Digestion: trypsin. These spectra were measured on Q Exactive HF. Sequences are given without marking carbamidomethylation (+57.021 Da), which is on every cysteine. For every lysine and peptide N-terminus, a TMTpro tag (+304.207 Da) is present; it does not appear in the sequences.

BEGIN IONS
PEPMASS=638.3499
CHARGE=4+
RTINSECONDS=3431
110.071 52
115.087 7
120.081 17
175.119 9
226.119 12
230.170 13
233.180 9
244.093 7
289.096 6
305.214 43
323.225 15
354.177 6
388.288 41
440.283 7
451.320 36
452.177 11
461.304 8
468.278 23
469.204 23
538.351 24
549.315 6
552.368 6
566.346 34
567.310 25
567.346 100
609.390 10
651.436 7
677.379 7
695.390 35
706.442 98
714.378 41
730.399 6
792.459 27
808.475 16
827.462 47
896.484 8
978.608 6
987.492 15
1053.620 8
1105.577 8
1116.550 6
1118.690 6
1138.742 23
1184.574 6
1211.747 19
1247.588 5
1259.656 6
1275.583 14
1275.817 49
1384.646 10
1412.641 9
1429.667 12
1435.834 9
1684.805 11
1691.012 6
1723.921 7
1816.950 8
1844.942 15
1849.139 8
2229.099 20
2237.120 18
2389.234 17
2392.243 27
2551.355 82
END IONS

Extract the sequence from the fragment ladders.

With m/z 638.3499 and charge 4+, the precursor has a neutral mass of 2549.370 Da.

In the y series, reading runs from the C-terminus and begins at water plus a proton (19.018):
y1 451.320: +432.302 = K(+304.21)
y2 538.351: +87.031 = S
y3 609.390: +71.039 = A
y4 706.442: +97.052 = P
y5 1138.742: +432.300 = K(+304.21)
y7 1435.834: +297.092 = a gap that fits C(+57.02) + H (order open)
y9 1723.921: +288.087 = a gap that fits C(+57.02) + Q (order open)
Gap from the last y ion to MH+: 826.46 = a gap of unknown composition

Stepping through the b ions from the N-terminus, beginning from a proton (1.007):
b2 567.310: +566.303 = a gap that fits D + F, or M + M, after taking off the terminal +304.21 (order open)
b3 714.378: +147.068 = F
b4 827.462: +113.084 = L/I
b5 987.492: +160.030 = C(+57.02)
b7 1275.583: +288.091 = a gap that fits C(+57.02) + Q (order open)
b8 1412.641: +137.058 = H
b9 1844.942: +432.301 = K(+304.21)

Given the precursor mass, the b ion at 987.492 and the y ion at 1435.834 break bonds that are 128.06 apart: Q
Given the precursor mass, the b ion at 1275.583 and the y ion at 1435.834 break bonds that are 160.03 apart: C(+57.02)

The steps fix {566.303}FLCQCHKPASK, where a mass stands for residues that they leave open. L = Leu or Ile.

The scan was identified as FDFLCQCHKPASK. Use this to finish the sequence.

The gap of 566.303 is [TMTpro]-FD, calculated 566.303.
Total: 2549.370 Da calculated, 2549.370 Da from the precursor.

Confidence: 0.99
Fragment matches: y1 = 451.32, y2 = 538.35, y3 = 609.39, y4 = 706.44, y5 = 1138.74, y7 = 1435.83, y9 = 1723.92, b2 = 567.31, b3 = 714.38, b4 = 827.46, b5 = 987.49, b7 = 1275.58, b8 = 1412.64, b9 = 1844.94, a7 = 1247.59, a8 = 1384.65, a9 = 1816.95, int. CHK = 730.40, imm. H = 110.07, imm. F = 120.08, whole tag = 305.21